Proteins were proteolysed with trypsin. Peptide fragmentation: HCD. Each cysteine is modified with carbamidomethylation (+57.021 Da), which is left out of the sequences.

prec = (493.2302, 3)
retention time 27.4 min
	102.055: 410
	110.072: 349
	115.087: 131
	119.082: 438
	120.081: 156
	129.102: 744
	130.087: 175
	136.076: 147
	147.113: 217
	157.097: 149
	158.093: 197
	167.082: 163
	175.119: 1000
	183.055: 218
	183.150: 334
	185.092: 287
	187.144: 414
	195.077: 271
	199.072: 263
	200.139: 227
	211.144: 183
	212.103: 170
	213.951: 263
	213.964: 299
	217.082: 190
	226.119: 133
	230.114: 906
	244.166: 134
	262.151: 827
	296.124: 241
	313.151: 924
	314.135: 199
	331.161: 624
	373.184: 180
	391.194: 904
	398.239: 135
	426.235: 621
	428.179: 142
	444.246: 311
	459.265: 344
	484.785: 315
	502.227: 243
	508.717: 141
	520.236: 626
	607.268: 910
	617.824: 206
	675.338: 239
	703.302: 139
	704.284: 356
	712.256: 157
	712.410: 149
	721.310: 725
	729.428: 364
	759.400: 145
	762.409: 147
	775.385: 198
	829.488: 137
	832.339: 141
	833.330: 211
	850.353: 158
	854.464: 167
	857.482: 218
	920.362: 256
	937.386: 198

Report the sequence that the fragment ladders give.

Precursor m/z = 493.2302, charge = 3+, neutral mass = 1476.669 Da.

y series, read from the C-terminus, starting from water plus a proton (19.018):
y1 175.119: +156.101 = R
y2 262.151: +87.032 = S
y3 391.194: +129.043 = E
y4 520.236: +129.042 = E
y5 607.268: +87.032 = S
y6 721.310: +114.042 = N
y7 850.353: +129.043 = E
y8 937.386: +87.033 = S
How far from the last y ion to MH+? 540.29 = a gap (residues unknown)

b ladder, starting at 1.007 for a proton, read from the N-terminus:
b2 230.114: +229.107 = a gap that fits Q + T (order open)
b3 331.161: +101.047 = T
b4 444.246: +113.085 = L/I

From b 444.246, y 937.386 and the neutral mass: 97.05 = P

Sequence with mass gaps: <gap 229.107>TLPSENSEESR. L is written for L/I.

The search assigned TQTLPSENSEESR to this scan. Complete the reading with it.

229.107 = TQ (calculated 229.106)
Calculated mass 1476.669 Da; observed 1476.669 Da.

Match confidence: secure
Matched peaks: 175.119 = y1, 262.151 = y2, 391.194 = y3, 520.236 = y4, 607.268 = y5, 721.310 = y6, 850.353 = y7, 937.386 = y8, 230.114 = b2, 331.161 = b3, 444.246 = b4, 158.093 = y1-NH3, 373.184 = y3-H2O, 502.227 = y4-H2O, 703.302 = y6-H2O, 704.284 = y6-NH3, 832.339 = y7-H2O, 833.330 = y7-NH3, 920.362 = y8-NH3, 508.717 = y9-H2O++, 212.103 = b2-H2O, 313.151 = b3-H2O, 314.135 = b3-NH3, 426.235 = b4-H2O, 157.097 = internal-PS-CO, 167.082 = internal-PS-H2O, 183.150 = internal-LP-CO, 185.092 = internal-PS, 199.072 = internal-SE-H2O, 211.144 = internal-LP, 217.082 = internal-SE, 428.179 = internal-PSEN, 102.055 = imm. E